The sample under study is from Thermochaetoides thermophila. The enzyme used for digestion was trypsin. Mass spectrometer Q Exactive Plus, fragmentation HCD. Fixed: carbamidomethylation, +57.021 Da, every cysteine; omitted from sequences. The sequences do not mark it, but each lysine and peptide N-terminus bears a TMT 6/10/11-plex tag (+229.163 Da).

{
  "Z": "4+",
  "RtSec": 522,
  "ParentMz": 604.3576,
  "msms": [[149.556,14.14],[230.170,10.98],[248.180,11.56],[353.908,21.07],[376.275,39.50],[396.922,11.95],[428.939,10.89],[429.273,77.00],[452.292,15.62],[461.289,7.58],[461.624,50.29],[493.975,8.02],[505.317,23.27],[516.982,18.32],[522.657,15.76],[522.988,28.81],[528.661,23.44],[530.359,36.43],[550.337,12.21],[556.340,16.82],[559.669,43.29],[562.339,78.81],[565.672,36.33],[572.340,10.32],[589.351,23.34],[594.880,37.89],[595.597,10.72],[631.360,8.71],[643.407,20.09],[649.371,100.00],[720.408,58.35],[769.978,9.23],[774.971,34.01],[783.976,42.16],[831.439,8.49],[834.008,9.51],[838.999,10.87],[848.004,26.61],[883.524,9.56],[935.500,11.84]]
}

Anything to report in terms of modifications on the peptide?
Negative.

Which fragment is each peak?
intact tag	230.17
b3³⁺	353.91
y1	376.28
b4³⁺	396.92
b5³⁺	429.27
b6³⁺	461.62
b7³⁺	493.98
y2	505.32
b8³⁺	522.99
b3²⁺	530.36
y3	562.34
b9³⁺	565.67
b10³⁺	589.35
b4²⁺	594.88
y4-H2O	631.36
b5²⁺	643.41
y4	649.37
y5	720.41
b8-H2O²⁺	774.97
b8²⁺	783.98
y6-NH3	831.44
b9-H2O²⁺	839.00
b9²⁺	848.00
b10²⁺	883.52
y7	935.50

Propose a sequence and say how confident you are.
KKDEPPPSQASGEK (0.99)

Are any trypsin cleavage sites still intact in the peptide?
2 altogether: after K1 and K2.